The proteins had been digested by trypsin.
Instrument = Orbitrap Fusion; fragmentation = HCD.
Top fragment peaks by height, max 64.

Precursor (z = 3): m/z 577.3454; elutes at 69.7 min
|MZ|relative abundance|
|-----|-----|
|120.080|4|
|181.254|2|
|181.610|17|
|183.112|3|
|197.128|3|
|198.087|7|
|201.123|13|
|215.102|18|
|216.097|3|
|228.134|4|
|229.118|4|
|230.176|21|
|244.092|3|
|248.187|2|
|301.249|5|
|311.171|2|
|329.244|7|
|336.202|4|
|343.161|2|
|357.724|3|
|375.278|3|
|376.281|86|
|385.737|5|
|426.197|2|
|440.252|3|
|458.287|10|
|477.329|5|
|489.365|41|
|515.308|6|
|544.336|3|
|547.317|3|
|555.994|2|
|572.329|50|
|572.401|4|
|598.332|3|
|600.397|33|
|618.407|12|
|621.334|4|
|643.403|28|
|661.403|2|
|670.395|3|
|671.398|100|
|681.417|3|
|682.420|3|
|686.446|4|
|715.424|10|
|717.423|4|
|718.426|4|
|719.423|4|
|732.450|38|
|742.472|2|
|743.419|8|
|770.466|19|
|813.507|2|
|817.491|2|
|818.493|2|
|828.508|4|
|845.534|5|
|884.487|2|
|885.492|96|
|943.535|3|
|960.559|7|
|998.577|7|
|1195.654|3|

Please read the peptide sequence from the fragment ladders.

The precursor sits at m/z 577.3454 with charge 3+, so the neutral mass is 1729.014 Da.

Series: y; read from: C-terminus; start: water plus a proton (19.018):
y1 376.281: +357.263 = K(+229.16)
y2 489.365: +113.084 = L/I
y3 618.407: +129.042 = perhaps E
y4 732.450: +114.043 = N
y5 845.534: +113.084 = L/I
y6 960.559: +115.025 = D
Subtract the last y ion from the whole peptide (MH+): 769.46 = residues left unassigned

The b series is read from the N-terminus and starts from a proton (1.007):
b1 329.244: +328.237 = V with the terminal +229.16
b2 458.287: +129.043 = E
b3 515.308: +57.021 = G
b4 572.329: +57.021 = G
b5 671.398: +99.069 = V
b6 770.466: +99.068 = V
b7 885.492: +115.026 = D
b8 998.577: +113.085 = L/I

Reading, N- to C-terminus: (tmt)-VEGGVVDLN{129.042}LK(tmt) (unresolved stretches are given as masses). L stands for leucine or isoleucine, which have the same mass.

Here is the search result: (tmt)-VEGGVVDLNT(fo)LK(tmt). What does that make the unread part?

T(fo) accounts for the 129.042 gap (calc. 129.043).
Calculated mass 1729.003 Da; observed 1729.014 Da.

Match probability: 90%
Labelled peaks: 376.281 [y1], 489.365 [y2], 618.407 [y3], 732.450 [y4], 845.534 [y5], 960.559 [y6], 329.244 [b1], 458.287 [b2], 515.308 [b3], 572.329 [b4], 671.398 [b5], 770.466 [b6], 885.492 [b7], 998.577 [b8], 600.397 [y3-H2O], 715.424 [y4-NH3], 357.724 [y4-H2O++], 828.508 [y5-NH3], 943.535 [y6-NH3], 301.249 [a1], 544.336 [a4], 643.403 [a5], 742.472 [a6], 215.102 [internal VD]